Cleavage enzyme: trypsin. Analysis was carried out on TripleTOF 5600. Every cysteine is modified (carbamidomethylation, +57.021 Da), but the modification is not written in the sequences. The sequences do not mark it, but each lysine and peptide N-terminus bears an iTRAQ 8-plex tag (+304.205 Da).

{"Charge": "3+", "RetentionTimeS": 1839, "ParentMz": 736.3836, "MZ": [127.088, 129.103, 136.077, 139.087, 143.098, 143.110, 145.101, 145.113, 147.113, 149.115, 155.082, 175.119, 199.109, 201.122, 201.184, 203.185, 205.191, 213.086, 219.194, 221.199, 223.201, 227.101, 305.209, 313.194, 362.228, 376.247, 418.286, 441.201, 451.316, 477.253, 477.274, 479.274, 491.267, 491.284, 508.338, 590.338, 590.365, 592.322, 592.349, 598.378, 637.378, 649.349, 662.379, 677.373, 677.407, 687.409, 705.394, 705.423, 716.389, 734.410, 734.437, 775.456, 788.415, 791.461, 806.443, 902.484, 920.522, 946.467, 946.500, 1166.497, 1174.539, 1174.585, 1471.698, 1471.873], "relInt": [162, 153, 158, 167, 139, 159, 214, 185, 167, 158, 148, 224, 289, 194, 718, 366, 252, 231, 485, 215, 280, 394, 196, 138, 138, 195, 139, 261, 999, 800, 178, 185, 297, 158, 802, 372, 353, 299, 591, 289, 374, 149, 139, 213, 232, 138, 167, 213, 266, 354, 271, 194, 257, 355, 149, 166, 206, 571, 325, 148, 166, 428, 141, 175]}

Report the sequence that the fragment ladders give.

The neutral mass of the precursor (m/z 736.3836, 3+) is 2206.129 Da.

y ions, from the C-terminus, starting at water plus a proton (19.018):
y1 451.316: +432.298 = K(+304.21)
y2 508.338: +57.022 = G
y3 637.378: +129.040 = E
y4 734.437: +97.059 = P
y5 791.461: +57.024 = G
What remains between the final y ion and the whole peptide (MH+)? 1415.68 = a stretch of undetermined residues

Beginning at a proton (1.007), read the b ions from the N-terminus:
b1 362.228: +361.221 = G with the terminal +304.21
b2 477.253: +115.025 = D
b3 590.338: +113.085 = L/I
b4 677.373: +87.035 = S
b5 734.410: +57.037 = G
b? 1174.585: +440.175 = a stretch of undetermined residues

Between the cleavages of b 1174.585 and y 791.461, by the precursor mass: 242.10 = a gap consistent with N + Q

These steps get as far as GDLSG<gap 440.175><gap 242.10>GPEGK, leaving the gaps open. Read L as L or I.

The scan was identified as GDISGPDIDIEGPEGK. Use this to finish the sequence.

440.175 = PDID (calculated 440.191)
242.10 = IE (calculated 242.127)
The peptide's calculated mass is 2206.158 Da.

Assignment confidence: 90%
Ions assigned: 451.316 (y1) | 508.338 (y2) | 637.378 (y3) | 734.437 (y4) | 791.461 (y5) | 362.228 (b1) | 477.253 (b2) | 590.338 (b3) | 677.373 (b4) | 734.410 (b5) | 946.467 (b7) | 1174.585 (b9) | 902.484 (y6-H2O) | 716.389 (b5-H2O) | 305.209 (tag ion)